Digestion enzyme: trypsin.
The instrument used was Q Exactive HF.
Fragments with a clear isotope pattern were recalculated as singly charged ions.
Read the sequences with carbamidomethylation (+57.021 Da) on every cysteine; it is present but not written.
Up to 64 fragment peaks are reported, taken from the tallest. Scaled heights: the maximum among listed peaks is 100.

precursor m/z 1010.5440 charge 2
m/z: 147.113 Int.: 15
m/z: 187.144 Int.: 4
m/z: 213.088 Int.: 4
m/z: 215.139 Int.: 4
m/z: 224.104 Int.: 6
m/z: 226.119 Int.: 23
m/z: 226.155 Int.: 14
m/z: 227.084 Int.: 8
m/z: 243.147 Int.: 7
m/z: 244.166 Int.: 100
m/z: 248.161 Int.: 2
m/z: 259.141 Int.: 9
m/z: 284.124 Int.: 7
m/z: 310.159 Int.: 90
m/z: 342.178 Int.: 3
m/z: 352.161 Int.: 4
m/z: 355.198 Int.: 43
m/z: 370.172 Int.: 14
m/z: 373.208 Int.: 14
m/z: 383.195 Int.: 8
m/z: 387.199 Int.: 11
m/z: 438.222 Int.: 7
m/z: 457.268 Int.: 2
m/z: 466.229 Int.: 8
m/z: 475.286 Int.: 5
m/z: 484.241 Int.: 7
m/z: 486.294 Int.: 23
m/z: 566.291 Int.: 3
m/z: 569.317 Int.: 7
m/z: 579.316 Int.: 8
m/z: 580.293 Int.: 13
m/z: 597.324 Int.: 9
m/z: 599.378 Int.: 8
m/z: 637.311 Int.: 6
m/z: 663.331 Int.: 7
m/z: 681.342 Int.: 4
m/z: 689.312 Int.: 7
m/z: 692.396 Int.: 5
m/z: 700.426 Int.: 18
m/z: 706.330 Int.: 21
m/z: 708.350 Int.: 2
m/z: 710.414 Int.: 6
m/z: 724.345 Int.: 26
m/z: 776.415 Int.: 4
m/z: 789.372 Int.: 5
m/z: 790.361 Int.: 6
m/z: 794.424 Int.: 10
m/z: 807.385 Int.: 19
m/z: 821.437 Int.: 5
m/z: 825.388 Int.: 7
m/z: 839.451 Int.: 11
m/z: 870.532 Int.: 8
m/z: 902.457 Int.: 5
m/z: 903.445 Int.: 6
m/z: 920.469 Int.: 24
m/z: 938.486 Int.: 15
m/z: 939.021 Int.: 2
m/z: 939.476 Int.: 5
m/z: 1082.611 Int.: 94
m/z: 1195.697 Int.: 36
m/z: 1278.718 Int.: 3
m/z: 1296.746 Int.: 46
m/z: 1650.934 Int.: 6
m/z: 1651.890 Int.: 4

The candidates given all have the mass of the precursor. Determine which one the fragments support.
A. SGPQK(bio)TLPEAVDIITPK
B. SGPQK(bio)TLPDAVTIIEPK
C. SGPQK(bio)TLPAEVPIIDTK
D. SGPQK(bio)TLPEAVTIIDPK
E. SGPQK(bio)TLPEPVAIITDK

Final answer: B, SGPQK(bio)TLPDAVTIIEPK.

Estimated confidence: 0.90
Interpreted peaks: 147.113 y1, 187.144 int(TL-CO), 213.088 int(PD), 215.139 int(TL), 224.104 b3-H2O, 226.119 int(PQ), 226.155 y2-H2O, 244.166 y2, 284.124 int(PDA), 342.178 a4, 352.161 b4-H2O, 355.198 y3-H2O, 370.172 b4, 373.208 y3, 383.195 int(PDAV), 457.268 int(TIIE), 484.241 int(PDAVT), 486.294 y4, 569.317 int(K(bio)TL), 580.293 int(PQK(bio)), 597.324 int(PDAVTI), 599.378 y5, 637.311 int(GPQK(bio)), 681.342 int(PQK(bio)T), 700.426 y6, 706.330 b5-H2O, 724.345 b5, 794.424 int(PQK(bio)TL), 807.385 b6-H2O, 825.388 b6, 870.532 y8, 920.469 b7-H2O, 938.486 b7, 1082.611 y10, 1195.697 y11, 1296.746 y12